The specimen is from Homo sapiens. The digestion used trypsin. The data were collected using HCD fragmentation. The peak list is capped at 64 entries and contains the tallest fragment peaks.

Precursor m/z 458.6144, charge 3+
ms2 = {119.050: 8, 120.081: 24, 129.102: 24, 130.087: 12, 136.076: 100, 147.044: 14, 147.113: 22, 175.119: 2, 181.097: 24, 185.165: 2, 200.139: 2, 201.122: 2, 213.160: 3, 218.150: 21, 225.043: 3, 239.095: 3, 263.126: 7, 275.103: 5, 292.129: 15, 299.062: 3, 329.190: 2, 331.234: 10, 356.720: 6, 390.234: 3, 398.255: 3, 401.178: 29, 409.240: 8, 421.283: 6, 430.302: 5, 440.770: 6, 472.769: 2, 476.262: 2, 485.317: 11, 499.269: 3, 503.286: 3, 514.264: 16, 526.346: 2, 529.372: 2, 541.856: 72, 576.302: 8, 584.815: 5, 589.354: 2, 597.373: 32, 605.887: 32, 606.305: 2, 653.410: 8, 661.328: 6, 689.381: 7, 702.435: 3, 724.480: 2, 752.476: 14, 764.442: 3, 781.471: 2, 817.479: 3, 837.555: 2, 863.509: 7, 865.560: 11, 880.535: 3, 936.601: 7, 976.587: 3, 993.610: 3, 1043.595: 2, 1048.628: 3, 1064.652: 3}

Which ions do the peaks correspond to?
y_1 +K 147.113 | y_2 +A 218.150 | y_3 +L 331.234 | y_4 +V 430.302 | y_5 +V 529.372 | y_8^2+ +RGV 421.283 | y_9^2+ +Q 485.317 | y_10^2+ +L 541.856 | y_11^2+ +Q 605.887 | b_2 +YQ 292.129 | b_5 +LQR 689.381 | b_8^2+ +GVV 472.769 | b_9 +V 1043.595 | y_1-H2O 129.102 | y_1-NH3 130.087 | y_2-H2O 200.139 | y_2-NH3 201.122 | y_11-NH3^2+ 597.373 | b_2-NH3 275.103 | VL-CO internal 185.165 | VL internal 213.160 | imm Y 136.076

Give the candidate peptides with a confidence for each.
YQLQRGVVVLAK
Posterior probability: 99%
Lower-ranked matches: nothing close

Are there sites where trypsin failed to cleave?
1, after R5.

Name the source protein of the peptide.
Aldo-keto reductase family 1 member C1 (AKR1C1, Q04828), residues 259 to 270; the same sequence is also encoded elsewhere (other genes: 4).